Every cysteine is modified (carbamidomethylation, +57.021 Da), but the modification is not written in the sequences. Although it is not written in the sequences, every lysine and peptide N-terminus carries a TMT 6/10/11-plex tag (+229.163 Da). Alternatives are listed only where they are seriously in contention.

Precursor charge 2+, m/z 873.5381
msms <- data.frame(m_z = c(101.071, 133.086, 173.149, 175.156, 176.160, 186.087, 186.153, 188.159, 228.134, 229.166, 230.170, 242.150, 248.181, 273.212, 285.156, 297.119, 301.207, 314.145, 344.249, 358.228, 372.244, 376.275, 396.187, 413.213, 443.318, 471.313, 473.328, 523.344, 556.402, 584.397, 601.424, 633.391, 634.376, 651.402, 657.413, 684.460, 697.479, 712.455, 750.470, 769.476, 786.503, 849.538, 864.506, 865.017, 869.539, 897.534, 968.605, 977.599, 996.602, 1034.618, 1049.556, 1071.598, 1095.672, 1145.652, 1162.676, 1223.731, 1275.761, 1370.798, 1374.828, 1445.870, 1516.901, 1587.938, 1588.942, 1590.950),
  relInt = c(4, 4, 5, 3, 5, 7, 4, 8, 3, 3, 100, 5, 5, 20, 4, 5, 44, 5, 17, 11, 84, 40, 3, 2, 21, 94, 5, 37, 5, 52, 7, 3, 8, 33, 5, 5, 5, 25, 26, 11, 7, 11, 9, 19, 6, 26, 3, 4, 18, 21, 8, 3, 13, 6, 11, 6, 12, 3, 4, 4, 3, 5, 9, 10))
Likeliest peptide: AAVLQGQVVQFK
Confidence: very high
PTMs: only the fixed ones
Monoisotopic mass: 1745.0605 Da
Precursor mass error: +0.6 ppm
Explained intensity: 86%
Precursor neutral mass: 1745.062 Da
Cleavage: one end was not made by the enzyme
Residues the ladder does not order: none
Assignments: 101.071 immonium Q, 186.087 internal QG, 228.134 internal QV, 230.170 cleaved tag, 242.150 internal LQ, 273.212 a1, 285.156 internal GQV, 301.207 b1, 314.145 internal QGQ, 344.249 a2, 372.244 b2, 376.275 y1, 413.213 internal QGQV, 443.318 a3, 471.313 b3, 523.344 y2, 556.402 a4, 584.397 b4, 633.391 y3-H2O, 634.376 y3-NH3, 651.402 y3, 684.460 a5, 712.455 b5, 750.470 y4, 769.476 b6, 849.538 y5, 865.017 precursor-NH3²⁺, 869.539 a7, 897.534 b7, 968.605 a8, 977.599 y6, 996.602 b8, 1034.618 y7, 1095.672 b9, 1145.652 y8-NH3, 1162.676 y8, 1223.731 b10, 1275.761 y9, 1370.798 b11, 1374.828 y10, 1445.870 y11

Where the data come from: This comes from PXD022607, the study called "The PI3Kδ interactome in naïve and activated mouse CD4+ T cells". Sample from Mus musculus. The sample: material: CD4+ T cell blasts; extract: streptavidin affinity purification; mixed: p110δ-AviTag vs control pull-down, unstimulated vs TCR-stimulated. Protease: trypsin. Which instrument and fragmentation? Q Exactive Plus and HCD.